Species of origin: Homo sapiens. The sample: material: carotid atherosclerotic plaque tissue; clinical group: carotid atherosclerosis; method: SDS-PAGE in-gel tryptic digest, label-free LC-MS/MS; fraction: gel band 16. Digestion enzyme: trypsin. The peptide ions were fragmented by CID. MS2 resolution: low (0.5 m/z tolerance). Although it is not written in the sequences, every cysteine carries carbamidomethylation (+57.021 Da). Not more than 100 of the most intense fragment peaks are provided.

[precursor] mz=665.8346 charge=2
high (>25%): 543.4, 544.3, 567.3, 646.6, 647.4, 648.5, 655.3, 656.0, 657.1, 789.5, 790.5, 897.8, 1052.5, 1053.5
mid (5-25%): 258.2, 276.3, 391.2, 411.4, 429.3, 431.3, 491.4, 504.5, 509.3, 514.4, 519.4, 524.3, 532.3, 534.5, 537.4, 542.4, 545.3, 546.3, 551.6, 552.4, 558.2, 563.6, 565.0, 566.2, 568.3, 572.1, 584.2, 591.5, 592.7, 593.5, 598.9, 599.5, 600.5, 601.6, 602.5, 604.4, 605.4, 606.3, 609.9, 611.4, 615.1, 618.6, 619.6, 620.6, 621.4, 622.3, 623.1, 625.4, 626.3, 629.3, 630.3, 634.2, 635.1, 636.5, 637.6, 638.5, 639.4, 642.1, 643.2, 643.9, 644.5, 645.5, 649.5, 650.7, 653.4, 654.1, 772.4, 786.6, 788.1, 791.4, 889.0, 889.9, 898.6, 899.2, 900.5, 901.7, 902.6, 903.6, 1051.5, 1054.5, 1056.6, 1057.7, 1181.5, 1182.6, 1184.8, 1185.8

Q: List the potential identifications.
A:
1. IDSLLENDRQQ (99%)

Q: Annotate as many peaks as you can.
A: {"y2-NH3": 258.2, "b4-H2O": 411.4, "b4": 429.3, "y3": 431.3, "a5": 514.4, "b5-H2O": 524.3, "b5": 542.4, "y4": 546.3, "b6-H2O": 653.4, "y6-NH3": 772.4, "y6": 789.5, "y7": 902.6, "b9": 1056.6, "b9 iso1": 1057.7, "b10": 1184.8, "b10 iso1": 1185.8}